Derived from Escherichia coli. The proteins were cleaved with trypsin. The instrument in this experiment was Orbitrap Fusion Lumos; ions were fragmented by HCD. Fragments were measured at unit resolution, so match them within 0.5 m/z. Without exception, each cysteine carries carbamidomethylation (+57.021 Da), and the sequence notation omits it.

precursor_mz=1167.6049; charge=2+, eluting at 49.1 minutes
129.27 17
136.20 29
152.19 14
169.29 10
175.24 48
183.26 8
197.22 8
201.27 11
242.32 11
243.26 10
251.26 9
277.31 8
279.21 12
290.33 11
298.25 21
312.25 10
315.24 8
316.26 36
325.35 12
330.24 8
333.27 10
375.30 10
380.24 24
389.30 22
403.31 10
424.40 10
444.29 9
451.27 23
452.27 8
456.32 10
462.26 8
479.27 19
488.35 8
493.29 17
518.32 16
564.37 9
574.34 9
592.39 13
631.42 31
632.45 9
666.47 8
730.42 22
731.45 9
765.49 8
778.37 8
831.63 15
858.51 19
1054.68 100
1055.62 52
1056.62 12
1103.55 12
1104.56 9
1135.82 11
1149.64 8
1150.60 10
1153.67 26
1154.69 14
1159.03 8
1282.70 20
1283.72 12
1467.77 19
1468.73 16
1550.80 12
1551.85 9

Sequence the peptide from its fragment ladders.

The neutral mass is 2333.195 Da for the 2+ precursor at m/z 1167.6049.

y ions read from the C-terminal end; the starting point is water plus a proton (19.018):
y1 175.24: +156.22 = R
y2 290.33: +115.09 = D
y3 389.30: +98.97 = V
y4 518.32: +129.02 = E
y5 631.42: +113.10 = L/I
y6 730.42: +99.00 = V
y7 858.51: +128.09 = K/Q
y9 1054.68: +196.17 = a gap that may be P + V (this step gives no order)
y10 1153.67: +98.99 = V
y11 1282.70: +129.03 = E
y13 1467.77: +185.07 = a gap that may be A + N, or G + K/Q (this step gives no order)
Intact peptide (MH+) less the final y ion: 866.43 = a gap of unknown composition

The b-ion series, read from the N-terminus, with a start of 1.007 (one proton):
b2 201.27: +200.26 = a gap that may be A + E, or L/I + S, or T + V (this step gives no order)
b3 316.26: +114.99 = D
b4 479.27: +163.01 = Y
b5 592.39: +113.12 = L/I

b 592.39 plus y 1467.77 differs from the neutral mass plus two protons by 275.05 = a gap that may be C(+57.02) + D, or F + K/Q, or K/Q + M(+15.99) (this step gives no order)

So far the sequence reads [200.26]DYL[275.05][185.07]EV[196.17](K/Q)VLEVDR, with masses in place of the unread parts. Leu and Ile weigh the same, so both are written L.

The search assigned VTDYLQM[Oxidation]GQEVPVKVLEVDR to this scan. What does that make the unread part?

- VT: calculated 200.116, observed 200.26
- QM[Oxidation]: calculated 275.094, observed 275.05
- GQ: calculated 185.080, observed 185.07
- PV: calculated 196.121, observed 196.17
Its calculated mass is 2333.194 Da, and the precursor gives 2333.195.

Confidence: firm
Marked peaks:
* 175.24 = y1
* 290.33 = y2
* 389.30 = y3
* 518.32 = y4
* 631.42 = y5
* 730.42 = y6
* 858.51 = y7
* 1054.68 = y9
* 1153.67 = y10
* 1282.70 = y11
* 1467.77 = y13
* 201.27 = b2
* 316.26 = b3
* 479.27 = b4
* 592.39 = b5
* 183.26 = b2-H2O
* 298.25 = b3-H2O
* 462.26 = b4-NH3
* 574.34 = b5-H2O
* 451.27 = a4
* 564.37 = a5
* 136.20 = imm(Y)
* 632.45 = y5 13C
* 731.45 = y6 13C
* 1055.62 = y9 13C
* 1154.69 = y10 13C
* 1283.72 = y11 13C
* 1468.73 = y13 13C